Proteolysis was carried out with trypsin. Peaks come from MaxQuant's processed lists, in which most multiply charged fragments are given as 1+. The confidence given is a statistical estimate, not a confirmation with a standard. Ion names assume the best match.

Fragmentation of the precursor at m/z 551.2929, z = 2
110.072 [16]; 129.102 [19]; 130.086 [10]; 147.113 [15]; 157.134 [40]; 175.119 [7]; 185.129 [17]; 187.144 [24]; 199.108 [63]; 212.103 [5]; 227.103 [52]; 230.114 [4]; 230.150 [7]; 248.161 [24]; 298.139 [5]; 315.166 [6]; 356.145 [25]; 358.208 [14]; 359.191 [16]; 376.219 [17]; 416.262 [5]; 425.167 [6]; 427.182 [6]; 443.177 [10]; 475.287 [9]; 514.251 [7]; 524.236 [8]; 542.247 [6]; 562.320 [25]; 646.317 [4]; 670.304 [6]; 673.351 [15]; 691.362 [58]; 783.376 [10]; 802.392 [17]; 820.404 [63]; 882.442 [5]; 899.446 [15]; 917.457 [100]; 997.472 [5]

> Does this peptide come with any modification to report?
No, none.

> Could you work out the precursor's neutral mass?
Evaluating 2 × (m/z − 1.00728) gives 1100.571 Da.

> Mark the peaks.
147.113 = y1; 248.161 = y2; 376.219 = y3; 475.287 = y4; 562.320 = y5; 691.362 = y6; 820.404 = y7; 917.457 = y8; 185.129 = b2; 129.102 = y1-H2O; 130.086 = y1-NH3; 230.150 = y2-H2O; 358.208 = y3-H2O; 359.191 = y3-NH3; 673.351 = y6-H2O; 802.392 = y7-H2O; 899.446 = y8-H2O; 157.134 = a2; 199.108 = int PE-CO; 212.103 = int QT-H2O; 227.103 = int PE; 230.114 = int QT; 298.139 = int APE; 315.166 = int SVQ; 356.145 = int PEE; 427.182 = int APEE; 443.177 = int PEES; 542.247 = int PEESV; 670.304 = int PEESVQ

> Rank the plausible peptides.
LAPEESVQTK
Reliability: 0.99